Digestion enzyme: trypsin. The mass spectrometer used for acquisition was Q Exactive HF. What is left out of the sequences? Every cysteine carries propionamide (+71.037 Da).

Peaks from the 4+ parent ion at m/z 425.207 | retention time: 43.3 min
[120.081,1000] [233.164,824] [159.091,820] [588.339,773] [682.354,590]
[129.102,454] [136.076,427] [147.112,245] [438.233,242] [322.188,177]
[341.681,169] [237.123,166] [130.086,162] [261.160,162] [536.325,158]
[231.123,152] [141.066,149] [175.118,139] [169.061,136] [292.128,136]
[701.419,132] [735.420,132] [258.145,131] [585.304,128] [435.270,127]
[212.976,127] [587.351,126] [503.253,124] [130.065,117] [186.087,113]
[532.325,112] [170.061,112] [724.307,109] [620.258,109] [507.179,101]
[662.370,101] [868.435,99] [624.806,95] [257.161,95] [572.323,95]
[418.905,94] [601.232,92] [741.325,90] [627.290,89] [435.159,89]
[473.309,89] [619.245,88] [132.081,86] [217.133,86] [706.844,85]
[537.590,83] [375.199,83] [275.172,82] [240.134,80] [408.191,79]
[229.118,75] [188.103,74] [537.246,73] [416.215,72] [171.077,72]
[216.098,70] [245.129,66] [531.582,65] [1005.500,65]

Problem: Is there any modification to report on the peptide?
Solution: No, none.

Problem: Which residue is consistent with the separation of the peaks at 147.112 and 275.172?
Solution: Observed difference: 128.060. Matching residue: glutamine (Q). Residue mass: 128.059.

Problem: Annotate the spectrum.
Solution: 120.081: imm. F, 129.102: y1-H2O, 130.086: y1-NH3, 136.076: imm. Y, 147.112: y1, 159.091: imm. W, 169.061: b2-NH3, 186.087: b2, 188.103: int. NT-CO, 216.098: int. NT, 217.133: int. PF-CO, 245.129: int. PF, 257.161: y2-H2O, 258.145: y2-NH3, 275.172: y2, 292.128: int. YQ, 341.681: y5(2+), 408.191: int. PFY, 438.233: y3, 503.253: y7(2+), 585.304: y4, 624.806: y9(2+), 682.354: y5, 868.435: y6, 1005.500: y7

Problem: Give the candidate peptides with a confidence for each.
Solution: ANTYDKHWPFYQK, firm

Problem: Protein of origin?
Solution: Glycine amidinotransferase, mitochondrial (GATM, Q2HJ74), residues 97 to 109; number of other genes with the same peptide: 1.

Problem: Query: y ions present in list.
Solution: y1, y2, y3, y4, y5, y6, y7 and y9.

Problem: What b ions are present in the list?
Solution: b2.